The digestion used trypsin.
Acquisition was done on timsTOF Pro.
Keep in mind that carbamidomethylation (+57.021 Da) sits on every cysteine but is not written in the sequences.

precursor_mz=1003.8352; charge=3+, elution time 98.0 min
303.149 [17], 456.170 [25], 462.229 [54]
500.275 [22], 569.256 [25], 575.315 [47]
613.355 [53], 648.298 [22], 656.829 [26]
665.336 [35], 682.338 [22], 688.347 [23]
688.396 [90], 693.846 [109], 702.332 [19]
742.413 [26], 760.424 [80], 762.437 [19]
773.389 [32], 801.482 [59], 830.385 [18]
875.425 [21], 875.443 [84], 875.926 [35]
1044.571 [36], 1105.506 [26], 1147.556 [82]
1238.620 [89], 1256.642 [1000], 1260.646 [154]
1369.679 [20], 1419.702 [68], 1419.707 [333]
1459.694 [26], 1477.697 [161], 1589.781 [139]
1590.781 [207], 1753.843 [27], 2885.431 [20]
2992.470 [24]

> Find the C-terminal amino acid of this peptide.
Arginine, i.e. R.

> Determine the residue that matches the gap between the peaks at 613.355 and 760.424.
Taking the difference yields 147.069, in agreement with phenylalanine (F), residue mass 147.068.

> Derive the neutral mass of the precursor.
3008.484 Da. Working: subtract the proton mass 1.00728 from the m/z, then multiply by 3.

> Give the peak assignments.
int(PDNE)	456.170
y4+	462.229
b5+	500.275
int(PDNEL)	569.256
y5+	575.315
b6+	613.355
int(PDNELL)	682.338
y6+	688.396
b7-H2O+	742.413
b7+	760.424
y7+	801.482
y15++	875.425
b8+	875.443
y15++ isotope	875.926
y9+	1044.571
b11+	1147.556
y11+	1256.642
b12+	1260.646
y12+	1419.707
b14-H2O+	1459.694
b14+	1477.697
b15+	1590.781
b16+	1753.843

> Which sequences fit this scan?
1. IGLSELFDSANLCGLYPDNELLLTDAR [0.99]

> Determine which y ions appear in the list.
y4, y5, y6, y7, y9, y11, y12 and y15.

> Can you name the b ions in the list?
b5, b6, b7, b8, b11, b12, b14, b15 and b16.

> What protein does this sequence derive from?
Serpin peptidase inhibitor, clade G (C1 inhibitor), member 1 (LOC100135924, A0A8K9XK11, Oncorhynchus mykiss), residues 524 to 550 (shared; other genes: 1).